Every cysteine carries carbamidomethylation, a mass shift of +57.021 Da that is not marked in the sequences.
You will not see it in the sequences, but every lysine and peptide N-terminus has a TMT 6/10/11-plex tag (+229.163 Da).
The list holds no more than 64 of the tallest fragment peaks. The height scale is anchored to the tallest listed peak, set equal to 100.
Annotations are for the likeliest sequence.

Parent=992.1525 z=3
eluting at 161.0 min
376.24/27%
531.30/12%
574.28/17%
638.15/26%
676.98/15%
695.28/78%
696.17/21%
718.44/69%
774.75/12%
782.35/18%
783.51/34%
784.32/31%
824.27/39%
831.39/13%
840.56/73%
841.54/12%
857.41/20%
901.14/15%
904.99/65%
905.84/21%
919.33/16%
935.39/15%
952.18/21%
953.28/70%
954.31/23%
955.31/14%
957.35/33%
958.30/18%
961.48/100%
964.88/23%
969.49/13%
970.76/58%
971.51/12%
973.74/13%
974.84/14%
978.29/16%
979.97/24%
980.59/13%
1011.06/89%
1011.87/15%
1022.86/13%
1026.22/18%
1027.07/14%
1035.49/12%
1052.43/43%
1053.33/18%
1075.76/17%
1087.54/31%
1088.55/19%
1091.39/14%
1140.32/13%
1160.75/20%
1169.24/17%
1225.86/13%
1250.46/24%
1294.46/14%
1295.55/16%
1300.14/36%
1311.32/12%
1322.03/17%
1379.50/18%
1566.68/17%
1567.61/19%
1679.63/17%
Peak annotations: 376.24 (y1), 638.15 (y3), 695.28 (y4), 824.27 (y5), 953.28 (y6), 1052.43 (y7), 1294.46 (y9), 531.30 (b3), 857.41 (b6), 1087.54 (b8), 1250.46 (b9), 718.44 (b11++), 1566.68 (b12), 783.51 (b12++), 1679.63 (b13), 840.56 (b13++), 904.99 (b14++), 961.48 (b15++), 1011.06 (b16++), 1075.76 (b17++), 1140.32 (b18++), 1225.86 (b20++), 1035.49 (y7-NH3), 774.75 (b12-H2O++), 831.39 (b13-H2O++), 696.17 (y4 isotope), 954.31 (y6 isotope), 1053.33 (y7 isotope), 1088.55 (b8 isotope), 1567.61 (b12 isotope)
Proposed sequence: SVDPTQTEYQGMIEIVEEGDM[Oxidation]K picked at isotope +1
Reliability: fairly confident, 90%
Molecular formula: C121[13C]8H207N27[15N]2O46S2; Calculated mass: 2972.4401 Da; Explained intensity: 62%; Cleavages seen: 15 of 21; Species: Homo sapiens; Precursor neutral mass: 2973.436 Da (M+1 peak)

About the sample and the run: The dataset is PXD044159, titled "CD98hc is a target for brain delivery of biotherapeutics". The sample analysed here came from Homo sapiens. Proteins were proteolysed with trypsin. Acquisition details: instrument Orbitrap Fusion, fragmentation CID. The fragment scans are low resolution (about ±0.5 m/z).